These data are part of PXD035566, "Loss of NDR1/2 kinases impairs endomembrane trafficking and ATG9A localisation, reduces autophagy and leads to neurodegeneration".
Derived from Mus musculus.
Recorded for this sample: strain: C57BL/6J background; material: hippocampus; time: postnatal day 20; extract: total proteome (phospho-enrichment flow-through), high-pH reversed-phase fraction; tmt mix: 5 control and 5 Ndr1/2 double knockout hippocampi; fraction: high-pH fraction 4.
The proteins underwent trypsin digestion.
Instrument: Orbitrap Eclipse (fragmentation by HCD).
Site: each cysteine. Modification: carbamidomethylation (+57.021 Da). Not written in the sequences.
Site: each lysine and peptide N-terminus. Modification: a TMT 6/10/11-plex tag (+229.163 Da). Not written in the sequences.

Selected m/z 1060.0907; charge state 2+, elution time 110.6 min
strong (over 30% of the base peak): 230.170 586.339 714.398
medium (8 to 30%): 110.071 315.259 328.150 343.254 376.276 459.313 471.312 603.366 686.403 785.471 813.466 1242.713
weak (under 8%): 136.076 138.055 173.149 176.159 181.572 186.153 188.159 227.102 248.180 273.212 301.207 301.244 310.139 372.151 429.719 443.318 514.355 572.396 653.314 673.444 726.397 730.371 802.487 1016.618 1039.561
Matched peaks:
ion	m/z
y1	376.276
b1	343.254
b2	471.312
b3	586.339
b4	714.398
b5	813.466
b7	1039.561
y2-CH4SO	459.313
y3-CH4SO	572.396
y4-CH4SO	673.444
y5-CH4SO	802.487
y7-CH4SO	1016.618
y9-CH4SO	1242.713
a1	315.259
a2	443.318
a4	686.403
a5	785.471
int. PE	227.102
int. PET-H2O	310.139
int. PET	328.150
int. QDQ	372.151
intact tag	230.170
Possible sequences: {"LQDQVPETIETLM(+15.99)K": 0.99}
Modified residues: oxidation on M13; Calculated mass: 2118.1648 Da; Precursor mass error: +1.0 ppm; Protein's organism: Mus musculus; Neutral mass: 2118.167 Da; Order taken from the database: P6-E7, T8-M13